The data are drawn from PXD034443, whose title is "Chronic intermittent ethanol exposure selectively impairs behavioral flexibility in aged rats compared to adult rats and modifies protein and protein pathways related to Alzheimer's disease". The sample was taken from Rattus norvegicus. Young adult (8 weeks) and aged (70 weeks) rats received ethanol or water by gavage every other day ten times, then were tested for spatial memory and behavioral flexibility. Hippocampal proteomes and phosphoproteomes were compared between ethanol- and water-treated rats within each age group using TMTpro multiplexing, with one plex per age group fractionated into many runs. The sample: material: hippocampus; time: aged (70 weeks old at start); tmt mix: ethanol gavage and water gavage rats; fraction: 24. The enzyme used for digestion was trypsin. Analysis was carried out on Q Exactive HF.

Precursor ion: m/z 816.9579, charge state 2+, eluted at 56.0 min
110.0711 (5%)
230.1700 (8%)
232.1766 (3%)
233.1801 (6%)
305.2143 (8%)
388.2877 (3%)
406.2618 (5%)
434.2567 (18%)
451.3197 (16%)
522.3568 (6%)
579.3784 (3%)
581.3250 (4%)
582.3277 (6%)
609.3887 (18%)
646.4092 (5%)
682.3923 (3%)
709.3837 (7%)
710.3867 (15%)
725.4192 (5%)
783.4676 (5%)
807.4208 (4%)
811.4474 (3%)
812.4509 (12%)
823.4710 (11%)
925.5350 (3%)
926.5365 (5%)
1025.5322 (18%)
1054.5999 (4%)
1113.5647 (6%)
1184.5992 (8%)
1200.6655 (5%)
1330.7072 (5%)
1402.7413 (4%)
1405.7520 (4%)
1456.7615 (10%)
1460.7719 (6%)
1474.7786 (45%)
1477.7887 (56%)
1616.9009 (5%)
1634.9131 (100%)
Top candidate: [TMTpro]-EFQLSDSAK[TMTpro], firm
Mods: a TMTpro tag on the N-terminus and a TMTpro tag on K9
Monoisotopic mass: 1631.9016 Da
Matched intensity: 18%
Bond coverage: 7 of 8
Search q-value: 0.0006
From protein: Guanine nucleotide-binding protein subunit alpha-11 (Gna11, Q9JID2)
Organism: Rattus norvegicus
Peak assignments:
- 305.2143: tag ion
- 406.2618: a1
- 434.2567: b1
- 451.3197: y1
- 522.3568: y2
- 581.3250: b2
- 609.3887: y3
- 709.3837: b3
- 811.4474: y5